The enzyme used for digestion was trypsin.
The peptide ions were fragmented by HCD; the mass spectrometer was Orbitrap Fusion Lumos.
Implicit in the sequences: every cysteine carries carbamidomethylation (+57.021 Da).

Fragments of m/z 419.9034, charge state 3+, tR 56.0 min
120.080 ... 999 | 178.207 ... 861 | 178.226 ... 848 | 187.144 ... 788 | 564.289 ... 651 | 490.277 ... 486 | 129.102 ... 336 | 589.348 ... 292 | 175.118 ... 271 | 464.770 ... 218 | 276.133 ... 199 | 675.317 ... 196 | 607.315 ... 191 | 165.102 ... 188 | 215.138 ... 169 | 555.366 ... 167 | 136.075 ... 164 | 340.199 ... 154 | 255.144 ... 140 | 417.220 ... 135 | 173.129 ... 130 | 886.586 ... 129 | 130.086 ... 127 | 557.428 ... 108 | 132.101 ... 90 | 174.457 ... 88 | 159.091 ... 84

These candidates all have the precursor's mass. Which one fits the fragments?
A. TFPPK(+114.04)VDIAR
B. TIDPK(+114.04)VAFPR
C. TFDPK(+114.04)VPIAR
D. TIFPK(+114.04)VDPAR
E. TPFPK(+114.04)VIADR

TIDPK(+114.04)VAFPR, candidate B. Compare the matched b and y ions: 1 for A, 5 for B, 2 for C, 2 for D and 1 for E.

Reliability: confident, 99%
What each peak is: F immonium (120.080), y1 (175.118), a2 (187.144), b2 (215.138), y2-NH3 (255.144), int PK(+114.04) (340.199), y7++ (464.770), y4 (490.277), y5 (589.348)